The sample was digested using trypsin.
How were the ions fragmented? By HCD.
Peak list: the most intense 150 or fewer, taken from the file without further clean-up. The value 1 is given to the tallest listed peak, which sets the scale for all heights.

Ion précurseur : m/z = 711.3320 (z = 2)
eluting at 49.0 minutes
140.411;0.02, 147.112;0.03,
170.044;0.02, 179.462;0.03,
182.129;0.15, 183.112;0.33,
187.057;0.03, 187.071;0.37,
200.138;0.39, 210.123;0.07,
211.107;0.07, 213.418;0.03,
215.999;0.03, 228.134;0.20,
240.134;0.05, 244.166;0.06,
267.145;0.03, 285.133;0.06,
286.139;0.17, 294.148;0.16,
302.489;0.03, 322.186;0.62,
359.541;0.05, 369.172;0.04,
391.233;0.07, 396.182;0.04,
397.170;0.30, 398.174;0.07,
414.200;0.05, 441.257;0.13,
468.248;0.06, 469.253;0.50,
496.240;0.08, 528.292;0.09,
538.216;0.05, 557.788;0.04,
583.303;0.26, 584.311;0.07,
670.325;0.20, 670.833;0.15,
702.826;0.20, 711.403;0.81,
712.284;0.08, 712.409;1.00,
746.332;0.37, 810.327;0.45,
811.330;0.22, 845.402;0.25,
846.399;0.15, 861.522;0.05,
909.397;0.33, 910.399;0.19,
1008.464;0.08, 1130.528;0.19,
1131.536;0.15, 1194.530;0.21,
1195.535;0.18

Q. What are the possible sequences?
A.
* QVGEVVGNTDEM(+15.99)K	confident, 99%

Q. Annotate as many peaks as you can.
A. 147.112 -> y1, 294.148 -> y2, 538.216 -> y4, 810.327 -> y7, 909.397 -> y8, 1008.464 -> y9, 1194.530 -> y11, 228.134 -> b2, 414.200 -> b4, 746.332 -> y7-CH4SO, 845.402 -> y8-CH4SO, 1130.528 -> y11-CH4SO, 210.123 -> b2-H2O, 211.107 -> b2-NH3, 267.145 -> b3-H2O, 397.170 -> b4-NH3, 496.240 -> b5-NH3, 200.138 -> a2, 286.139 -> int(VGE), 398.174 -> b4-NH3 13C, 811.330 -> y7 13C, 846.399 -> y8-CH4SO 13C, 910.399 -> y8 13C, 1131.536 -> y11-CH4SO 13C, 1195.535 -> y11 13C

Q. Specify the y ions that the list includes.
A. y1, y2, y4, y7, y8, y9 and y11.

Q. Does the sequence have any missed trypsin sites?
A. Missed cleavages: none.

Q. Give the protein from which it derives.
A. Uncharacterized protein (Bd1687, Q6MME7, Bdellovibrio bacteriovorus), residues 82 to 94.

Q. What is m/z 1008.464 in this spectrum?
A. Assignment for m/z 1008.464: y9, i.e. the last 9 residues (VVGNTDEMK), charge 1+.